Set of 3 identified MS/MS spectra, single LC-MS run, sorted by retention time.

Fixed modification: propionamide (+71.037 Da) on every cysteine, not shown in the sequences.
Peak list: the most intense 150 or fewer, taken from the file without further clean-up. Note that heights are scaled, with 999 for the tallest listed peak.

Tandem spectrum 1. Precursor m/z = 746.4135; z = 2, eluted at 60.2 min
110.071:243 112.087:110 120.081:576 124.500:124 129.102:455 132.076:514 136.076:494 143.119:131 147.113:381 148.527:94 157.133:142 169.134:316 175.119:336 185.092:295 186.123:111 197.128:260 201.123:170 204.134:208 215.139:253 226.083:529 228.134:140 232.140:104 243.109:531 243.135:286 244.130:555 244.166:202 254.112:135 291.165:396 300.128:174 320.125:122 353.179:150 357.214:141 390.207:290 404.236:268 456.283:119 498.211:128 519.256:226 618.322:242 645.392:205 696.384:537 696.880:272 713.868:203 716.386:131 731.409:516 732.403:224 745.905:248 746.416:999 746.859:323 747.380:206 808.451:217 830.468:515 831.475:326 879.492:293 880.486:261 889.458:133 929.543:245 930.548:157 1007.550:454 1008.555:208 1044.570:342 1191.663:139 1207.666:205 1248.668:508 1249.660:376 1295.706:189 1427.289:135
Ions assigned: y1-H2O = 129.102 | Y immonium = 136.076 | y1 = 147.113 | a2 = 169.134 | y2-H2O = 186.123 | b2 = 197.128 | y2 = 204.134 | y3 = 291.165 | b4-H2O = 353.179 | y6 = 645.392 | y13++ = 696.384 | y13++ M+1 = 696.880 | y7 = 808.451 | y8 = 879.492 | y9 = 1007.550 | y9 M+1 = 1008.555 | y11 = 1207.666
Likeliest peptide: VPSSLQAYLQLSGK selected as M+1
Estimated confidence: 99%
Alternatives: none found

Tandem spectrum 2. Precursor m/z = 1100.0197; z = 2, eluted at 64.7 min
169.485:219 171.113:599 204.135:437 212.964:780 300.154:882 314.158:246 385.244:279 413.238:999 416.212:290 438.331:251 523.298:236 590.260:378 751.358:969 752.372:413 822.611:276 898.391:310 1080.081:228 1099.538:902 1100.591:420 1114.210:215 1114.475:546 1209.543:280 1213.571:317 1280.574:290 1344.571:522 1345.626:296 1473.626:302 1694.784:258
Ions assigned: b2 = 171.113 | y2 = 204.135 | b3 = 300.154 | a4 = 385.244 | b4 = 413.238 | y7 = 751.358 | y8 = 898.391 | y10 = 1114.475 | y12-CH4SO = 1280.574 | y12 = 1344.571 | y13 = 1473.626
Likeliest peptide: AVEILAQEMVTDM(ox)PSSFEGK selected as M+1
Estimated confidence: 90%
Alternatives: none found

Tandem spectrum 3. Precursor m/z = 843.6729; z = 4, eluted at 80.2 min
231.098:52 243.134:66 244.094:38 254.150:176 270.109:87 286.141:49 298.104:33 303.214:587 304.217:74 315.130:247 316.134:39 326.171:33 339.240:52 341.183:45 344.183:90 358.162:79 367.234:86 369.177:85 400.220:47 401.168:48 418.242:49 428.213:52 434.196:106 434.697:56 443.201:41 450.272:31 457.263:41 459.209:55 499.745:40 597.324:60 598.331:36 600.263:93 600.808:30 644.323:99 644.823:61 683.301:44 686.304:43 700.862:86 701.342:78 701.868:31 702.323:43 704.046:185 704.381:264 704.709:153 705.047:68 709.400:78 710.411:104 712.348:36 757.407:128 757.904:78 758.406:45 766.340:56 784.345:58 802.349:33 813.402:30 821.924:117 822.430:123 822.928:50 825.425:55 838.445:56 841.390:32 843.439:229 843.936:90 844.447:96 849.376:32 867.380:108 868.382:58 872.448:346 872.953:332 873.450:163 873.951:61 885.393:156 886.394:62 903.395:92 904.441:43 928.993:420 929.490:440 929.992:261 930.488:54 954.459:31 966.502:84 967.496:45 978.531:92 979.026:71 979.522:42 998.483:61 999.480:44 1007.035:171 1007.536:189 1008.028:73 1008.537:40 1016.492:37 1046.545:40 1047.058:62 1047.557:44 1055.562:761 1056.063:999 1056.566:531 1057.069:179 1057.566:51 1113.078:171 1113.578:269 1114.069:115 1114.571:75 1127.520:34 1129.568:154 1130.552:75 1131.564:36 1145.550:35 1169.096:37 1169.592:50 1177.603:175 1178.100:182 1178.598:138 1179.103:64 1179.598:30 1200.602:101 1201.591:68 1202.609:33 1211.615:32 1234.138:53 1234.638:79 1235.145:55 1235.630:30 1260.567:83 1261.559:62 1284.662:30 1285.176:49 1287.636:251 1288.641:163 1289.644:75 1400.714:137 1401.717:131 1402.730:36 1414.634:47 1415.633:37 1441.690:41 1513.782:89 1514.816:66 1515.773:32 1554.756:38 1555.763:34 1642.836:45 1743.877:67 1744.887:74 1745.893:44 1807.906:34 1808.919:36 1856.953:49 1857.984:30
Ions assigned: int TE = 231.098 | int LE = 243.134 | int QD = 244.094 | int PGV = 254.150 | int DPG = 270.109 | int DLG = 286.141 | b3-NH3 = 298.104 | y2 = 303.214 | y2 M+1 = 304.217 | b3 = 315.130 | b3 M+1 = 316.134 | int TLE-H2O = 326.171 | int TLE = 344.183 | int LED = 358.162 | int PGVI = 367.234 | int DPGV = 369.177 | a4 = 400.220 | int DLGD = 401.168 | y3 = 418.242 | b4 = 428.213 | int ITEI = 457.263 | int TLED = 459.209 | int PGVITE = 597.324 | int PGVITE M+1 = 598.331 | b6 = 600.263 | y9++ = 600.808 | y10++ = 644.323 | y10++ M+1 = 644.823 | b7-H2O = 683.301 | y11++ = 700.862 | y18+++ = 704.046 | y18+++ M+1 = 704.381 | y18+++ M+2 = 704.709 | y18+++ M+3 = 705.047 | y5 = 709.400 | y12++ = 757.407 | y12++ M+1 = 757.904 | y12++ M+2 = 758.406 | b8-H2O = 784.345 | b8 = 802.349 | y13-NH3++ = 813.402 | y13++ = 821.924 | y13++ M+1 = 822.430 | y13++ M+2 = 822.928 | y6 = 838.445 | y14++ = 872.448 | y14++ M+1 = 872.953 | y14++ M+2 = 873.450 | y14++ M+3 = 873.951 | b9-H2O = 885.393 | b9-H2O M+1 = 886.394 | b9 = 903.395 | y15++ = 928.993 | y15++ M+1 = 929.490 | y15++ M+2 = 929.992 | y15++ M+3 = 930.488 | y7 = 966.502 | y16++ = 978.531 | y16++ M+1 = 979.026 | y16++ M+2 = 979.522 | b10-H2O = 998.483 | b10-H2O M+1 = 999.480 | y17++ = 1007.035 | y17++ M+1 = 1007.536 | b10 = 1016.492 | y18-H2O++ = 1046.545 | y18-NH3++ = 1047.058 | y18-NH3++ M+1 = 1047.557 | y18++ = 1055.562 | y18++ M+1 = 1056.063 | y18++ M+2 = 1056.566 | y18++ M+3 = 1057.069 | y19++ = 1113.078 | y19++ M+1 = 1113.578 | b11-H2O = 1127.520 | y8 = 1129.568 | y20++ = 1177.603 | y20++ M+1 = 1178.100 | y20++ M+2 = 1178.598 | y20++ M+3 = 1179.103 | y9 = 1200.602 | y21++ = 1234.138 | y21++ M+1 = 1234.638 | y21++ M+2 = 1235.145 | b12 = 1260.567 | y22++ = 1284.662 | y10 = 1287.636 | y10 M+1 = 1288.641 | y10 M+2 = 1289.644 | y11 = 1400.714 | y11 M+1 = 1401.717 | y11 M+2 = 1402.730 | b14 = 1414.634 | b14 M+1 = 1415.633 | y12 = 1513.782 | y13 = 1642.836 | y14 = 1743.877 | y14 M+1 = 1744.887 | y14 M+2 = 1745.893 | y15 = 1856.953
Likeliest peptide: AQDLGDTTTLEDPGVITEILSAYQEYKDKR selected as M+2
Estimated confidence: 99%
Alternatives: none found

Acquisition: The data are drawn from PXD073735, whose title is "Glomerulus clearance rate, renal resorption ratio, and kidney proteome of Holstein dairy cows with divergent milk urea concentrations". The biological material was derived from Bos taurus. The study asks why Holstein dairy cows with high milk urea concentrations have lower renal clearance of urea, uric acid and creatinine. It compares renal clearance and the kidney cortex and medulla proteome of 9 high-milk-urea cows with 9 low-milk-urea cows kept on the same diet. The peptides result from digestion with trypsin. Tandem mass spectra were obtained on Q Exactive HF.